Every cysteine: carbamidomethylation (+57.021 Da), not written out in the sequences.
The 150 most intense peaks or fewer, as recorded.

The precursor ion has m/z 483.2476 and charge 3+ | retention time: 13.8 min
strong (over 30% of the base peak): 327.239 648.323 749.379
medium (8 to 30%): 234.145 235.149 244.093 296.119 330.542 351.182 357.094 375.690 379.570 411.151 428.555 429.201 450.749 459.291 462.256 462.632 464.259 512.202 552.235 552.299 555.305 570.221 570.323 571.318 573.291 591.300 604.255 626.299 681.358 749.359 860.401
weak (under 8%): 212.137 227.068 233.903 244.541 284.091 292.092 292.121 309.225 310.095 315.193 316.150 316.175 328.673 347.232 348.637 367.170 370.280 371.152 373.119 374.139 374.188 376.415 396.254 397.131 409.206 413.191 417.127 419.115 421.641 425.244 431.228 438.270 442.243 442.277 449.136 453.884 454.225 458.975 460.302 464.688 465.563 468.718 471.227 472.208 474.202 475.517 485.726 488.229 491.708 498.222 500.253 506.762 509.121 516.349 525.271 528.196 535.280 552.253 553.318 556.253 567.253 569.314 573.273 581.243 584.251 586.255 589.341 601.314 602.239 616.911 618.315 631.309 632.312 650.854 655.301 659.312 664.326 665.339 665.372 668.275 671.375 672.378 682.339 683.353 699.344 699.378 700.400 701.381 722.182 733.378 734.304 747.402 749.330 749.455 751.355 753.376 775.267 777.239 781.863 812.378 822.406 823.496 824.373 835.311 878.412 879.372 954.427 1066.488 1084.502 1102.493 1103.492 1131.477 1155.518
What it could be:
1. KVVDQETGEDLSK (near certain, 99%)
Mods: none; Formula: C60H102N16O25; Theoretical neutral mass: 1446.7202 Da; Explained intensity: 31%; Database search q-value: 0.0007; Observed mass: 1446.721 Da; Cleavage: one end was not made by the enzyme; Stretches of unproven order: K1-V3, D4-Q5, S12-K13
Fragment annotation: y6 648.323 | b3 327.239 | y5 591.300 | y4 462.256 | b6-H2O 681.358 | y8-H2O 860.401 | b5 570.323 | y5-H2O 573.291 | y7 749.359 | y2 234.145 | y8 878.412 | y3 347.232 | y6-NH3++ 316.150 | b4-NH3 425.244 | y10-H2O++ 552.253 | a6 671.375 | b6-NH3 682.339 | b6 699.378 | y10-H2O 1103.492 | b3-H2O 309.225 | a6 isotope 672.378 | internal-VDQE 472.208

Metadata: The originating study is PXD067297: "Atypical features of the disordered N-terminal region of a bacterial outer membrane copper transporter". In terms of species, the sample is from Caulobacter vibrioides NA1000. Sample details: strain: NA1000; medium: PYE. Peptides were produced with trypsin as the protease. Instrument = timsTOF Pro.